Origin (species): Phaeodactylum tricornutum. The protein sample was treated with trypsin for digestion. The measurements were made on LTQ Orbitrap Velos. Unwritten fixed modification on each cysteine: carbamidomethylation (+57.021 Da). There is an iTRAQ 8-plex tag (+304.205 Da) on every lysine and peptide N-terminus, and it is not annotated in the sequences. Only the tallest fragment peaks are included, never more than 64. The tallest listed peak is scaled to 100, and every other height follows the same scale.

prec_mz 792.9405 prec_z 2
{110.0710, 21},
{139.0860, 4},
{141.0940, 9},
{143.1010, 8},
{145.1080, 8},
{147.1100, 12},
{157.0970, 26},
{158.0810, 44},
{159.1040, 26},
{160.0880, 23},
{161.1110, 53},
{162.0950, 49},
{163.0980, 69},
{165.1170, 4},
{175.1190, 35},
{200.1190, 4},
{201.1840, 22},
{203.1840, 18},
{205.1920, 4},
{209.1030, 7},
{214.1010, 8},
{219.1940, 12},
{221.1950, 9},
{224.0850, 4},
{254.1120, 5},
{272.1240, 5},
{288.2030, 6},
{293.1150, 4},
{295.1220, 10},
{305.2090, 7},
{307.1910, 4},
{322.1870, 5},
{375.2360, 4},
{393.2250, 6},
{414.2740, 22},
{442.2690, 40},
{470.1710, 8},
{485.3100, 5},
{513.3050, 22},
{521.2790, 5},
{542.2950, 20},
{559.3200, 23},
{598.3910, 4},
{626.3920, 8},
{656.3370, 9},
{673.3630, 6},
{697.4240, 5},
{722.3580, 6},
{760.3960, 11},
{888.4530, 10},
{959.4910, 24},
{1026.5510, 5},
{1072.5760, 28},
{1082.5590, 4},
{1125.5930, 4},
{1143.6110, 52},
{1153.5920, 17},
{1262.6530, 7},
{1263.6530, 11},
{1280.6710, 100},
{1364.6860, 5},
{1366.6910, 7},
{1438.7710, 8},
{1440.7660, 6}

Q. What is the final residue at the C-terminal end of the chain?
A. Arginine (R).

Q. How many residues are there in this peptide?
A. It has 12 residues.

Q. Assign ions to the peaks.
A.
* 175.12 = y1+
* 288.20 = y2+
* 375.24 = y3+
* 559.32 = y5+
* 673.36 = y6+
* 760.40 = y7+
* 888.45 = y8+
* 959.49 = y9+
* 1072.58 = y10+
* 1143.61 = y11+
* 442.27 = b1+
* 513.31 = b2+
* 626.39 = b3+
* 697.42 = b4+
* 542.30 = y5-NH3+
* 656.34 = y6-NH3+
* 1125.59 = y11-H2O+
* 414.27 = a1+
* 485.31 = a2+
* 254.11 = internal PSS-H2O
* 272.12 = internal PSS
* 110.07 = imm. H

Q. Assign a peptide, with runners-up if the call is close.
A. HALAQSNPSSLR
Reliability: 99%

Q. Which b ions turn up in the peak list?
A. b1, b2, b3 and b4.